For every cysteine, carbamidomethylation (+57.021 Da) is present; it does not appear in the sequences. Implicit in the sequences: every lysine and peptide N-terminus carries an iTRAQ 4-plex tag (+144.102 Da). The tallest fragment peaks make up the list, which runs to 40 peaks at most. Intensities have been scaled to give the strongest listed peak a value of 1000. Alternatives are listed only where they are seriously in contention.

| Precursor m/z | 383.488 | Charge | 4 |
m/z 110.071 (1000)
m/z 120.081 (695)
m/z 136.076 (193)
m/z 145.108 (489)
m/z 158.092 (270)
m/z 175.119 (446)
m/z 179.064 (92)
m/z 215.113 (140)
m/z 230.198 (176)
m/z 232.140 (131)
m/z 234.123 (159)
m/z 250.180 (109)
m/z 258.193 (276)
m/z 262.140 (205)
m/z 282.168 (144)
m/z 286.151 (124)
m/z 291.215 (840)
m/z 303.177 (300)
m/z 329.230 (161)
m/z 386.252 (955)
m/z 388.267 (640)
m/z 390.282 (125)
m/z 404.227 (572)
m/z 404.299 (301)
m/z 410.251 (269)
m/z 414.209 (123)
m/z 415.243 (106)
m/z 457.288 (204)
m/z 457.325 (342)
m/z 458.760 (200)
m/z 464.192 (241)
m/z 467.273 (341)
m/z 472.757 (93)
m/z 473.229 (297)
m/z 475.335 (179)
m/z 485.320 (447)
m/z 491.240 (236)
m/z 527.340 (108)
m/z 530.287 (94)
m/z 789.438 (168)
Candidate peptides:
1) LAGVINFQRPK 99%
Theoretical neutral mass: 1529.9286 Da; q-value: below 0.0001; Protein: 26S proteasome non-ATPase regulatory subunit 12 (Psmd12, Q9D8W5); Taxon: Mus musculus; Observed mass: 1529.923 Da
Annotation: {"386.252": "b3", "291.215": "y1", "120.081": "imm F", "388.267": "y2", "145.108": "cleaved tag", "485.320": "b4", "457.325": "a4", "467.273": "y6^2", "258.193": "b1", "410.251": "y5^2", "458.760": "y6-NH3^2", "230.198": "a1", "329.230": "b2", "527.340": "y3-NH3"}

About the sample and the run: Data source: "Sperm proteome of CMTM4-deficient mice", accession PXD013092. Biological source: Mus musculus. Sample details: material: sperm; itraq mix: Cmtm4 knockout and wild type. Enzyme used for proteolysis: trypsin. The instrument in this experiment was Q Exactive.